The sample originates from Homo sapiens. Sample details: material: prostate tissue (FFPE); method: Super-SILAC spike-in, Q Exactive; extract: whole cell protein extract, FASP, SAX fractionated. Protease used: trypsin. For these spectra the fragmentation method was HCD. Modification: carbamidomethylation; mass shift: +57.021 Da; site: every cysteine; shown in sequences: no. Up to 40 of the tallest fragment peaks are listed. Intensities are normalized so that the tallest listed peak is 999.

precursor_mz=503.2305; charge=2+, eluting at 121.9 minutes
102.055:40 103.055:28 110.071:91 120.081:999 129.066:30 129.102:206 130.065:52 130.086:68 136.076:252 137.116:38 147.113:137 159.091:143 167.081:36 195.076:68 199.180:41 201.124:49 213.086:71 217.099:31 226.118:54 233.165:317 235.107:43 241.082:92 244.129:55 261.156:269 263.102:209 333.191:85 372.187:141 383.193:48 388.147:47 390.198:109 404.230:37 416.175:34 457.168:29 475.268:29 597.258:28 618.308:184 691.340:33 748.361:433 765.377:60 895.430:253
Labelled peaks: 147.113 [y1 +K]; 261.156 [y2 +N]; 390.198 [y3 +E]; 618.308 [y5 +DL]; 765.377 [y6 +F]; 383.193 [y6(2+)]; 241.082 [b2 +(pyro)-QE]; 388.147 [b3 +F]; 129.102 [y1-H2O]; 130.086 [y1-NH3]; 244.129 [y2-NH3]; 372.187 [y3-H2O]; 213.086 [a2]; 235.107 [internal FD-CO]; 263.102 [internal FD]; 102.055 [imm(E)]; 120.081 [imm(F)]
Top candidate: (pyro)-QEFDLENK 99%
Elemental formula: C44H64N10O17
Monoisotopic mass: 1004.4451 Da
Precursor error: +1.3 ppm
Organism: Homo sapiens
Measured neutral mass: 1004.446 Da
Order not shown by the fragments: Q1-E2, D4-L5